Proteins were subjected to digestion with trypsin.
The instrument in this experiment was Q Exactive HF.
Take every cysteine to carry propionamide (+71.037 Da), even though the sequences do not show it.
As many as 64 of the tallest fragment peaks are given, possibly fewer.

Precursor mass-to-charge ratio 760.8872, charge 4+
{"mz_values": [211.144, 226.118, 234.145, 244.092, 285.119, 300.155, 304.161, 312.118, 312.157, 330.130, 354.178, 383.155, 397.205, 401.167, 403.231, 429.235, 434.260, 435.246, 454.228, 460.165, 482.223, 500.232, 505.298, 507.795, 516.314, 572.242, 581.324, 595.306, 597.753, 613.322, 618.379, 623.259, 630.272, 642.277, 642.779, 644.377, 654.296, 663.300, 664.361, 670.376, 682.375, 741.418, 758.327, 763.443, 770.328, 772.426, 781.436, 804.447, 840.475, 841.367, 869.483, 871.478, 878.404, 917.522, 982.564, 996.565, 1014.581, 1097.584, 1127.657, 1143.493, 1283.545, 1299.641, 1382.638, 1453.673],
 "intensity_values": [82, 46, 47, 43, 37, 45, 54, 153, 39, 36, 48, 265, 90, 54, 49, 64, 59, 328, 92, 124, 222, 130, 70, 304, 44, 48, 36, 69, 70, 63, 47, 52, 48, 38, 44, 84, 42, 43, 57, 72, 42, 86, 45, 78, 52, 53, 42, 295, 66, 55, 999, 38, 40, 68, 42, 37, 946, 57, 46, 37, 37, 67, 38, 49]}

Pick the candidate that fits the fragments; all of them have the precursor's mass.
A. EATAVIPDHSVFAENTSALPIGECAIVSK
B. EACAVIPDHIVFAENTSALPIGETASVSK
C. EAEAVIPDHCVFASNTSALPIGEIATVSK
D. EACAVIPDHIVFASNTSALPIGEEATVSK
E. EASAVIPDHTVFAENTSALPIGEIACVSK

C, which is EAEAVIPDHCVFASNTSALPIGEIATVSK.

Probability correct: 99%
Matched peaks:
- 1014.58: y10
- 507.80: y10^2
- 804.45: y8
- 383.16: b4-H2O
- 482.22: b5-H2O
- 312.12: b3-H2O
- 500.23: b5
- 397.21: int(PIGE)
- 211.14: int(IP)
- 505.30: y5
- 595.31: b6-H2O
- 917.52: y9
- 613.32: b6
- 434.26: y4
- 401.17: b4
- 770.33: int(PDHCVF)
- 623.26: int(PDHCV)
- 1453.67: b13
- 618.38: y6
- 234.15: y2
- 1127.66: y11
- 300.16: int(EAV)
- 878.40: b16^2
- 1382.64: b12
- 996.57: y10-H2O
- 330.13: b3